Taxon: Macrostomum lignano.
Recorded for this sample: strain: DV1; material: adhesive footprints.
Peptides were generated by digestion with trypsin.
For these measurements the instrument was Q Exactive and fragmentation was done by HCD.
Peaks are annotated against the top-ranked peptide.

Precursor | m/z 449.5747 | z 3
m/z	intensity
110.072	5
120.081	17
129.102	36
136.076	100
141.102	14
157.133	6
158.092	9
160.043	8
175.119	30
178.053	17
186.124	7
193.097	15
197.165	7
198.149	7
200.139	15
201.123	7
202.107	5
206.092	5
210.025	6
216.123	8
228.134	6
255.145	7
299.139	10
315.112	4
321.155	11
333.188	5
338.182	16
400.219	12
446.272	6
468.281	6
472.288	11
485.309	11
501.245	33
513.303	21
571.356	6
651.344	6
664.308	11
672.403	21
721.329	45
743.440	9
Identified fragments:
  175.119 y1
  338.182 y2
  501.245 y3
  664.308 y4
  721.329 y5
  186.124 b1
  400.219 b3
  513.303 b4
  158.092 y1-NH3
  321.155 y2-NH3
  485.309 a4
  136.076 immonium Y
Peptide: [Carbamidomethyl]-KVDILGYYYR (prob. 0.60); alternatively KVD[Carbamidomethyl]ILGYYYR (prob. 0.15); alternatively K[Carbamidomethyl]VDILGYYYR (prob. 0.05); alternatively something else (prob. 0.20)
The peaks do not settle the modification site.